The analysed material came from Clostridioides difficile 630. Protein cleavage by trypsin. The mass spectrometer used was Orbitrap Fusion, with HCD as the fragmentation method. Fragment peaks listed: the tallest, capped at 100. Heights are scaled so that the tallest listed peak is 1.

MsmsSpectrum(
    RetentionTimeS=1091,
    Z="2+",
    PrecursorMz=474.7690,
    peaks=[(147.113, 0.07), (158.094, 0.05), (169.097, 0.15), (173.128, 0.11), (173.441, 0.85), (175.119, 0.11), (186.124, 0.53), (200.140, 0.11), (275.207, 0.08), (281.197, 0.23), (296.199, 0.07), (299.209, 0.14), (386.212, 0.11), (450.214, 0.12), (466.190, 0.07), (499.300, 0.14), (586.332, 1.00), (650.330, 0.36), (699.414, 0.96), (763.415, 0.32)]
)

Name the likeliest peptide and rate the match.
GKLSIQM[+15.9949]R - 99%

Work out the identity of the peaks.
[(175.119, "y1 +R"), (450.214, "y3 +QM[+15.9949]"), (650.330, "y5 +SI"), (763.415, "y6 +L"), (186.124, "b2 +GK"), (299.209, "b3 +L"), (158.094, "y1-17"), (499.300, "y4-64"), (586.332, "y5-64"), (699.414, "y6-64"), (169.097, "b2-17"), (281.197, "b3-18")]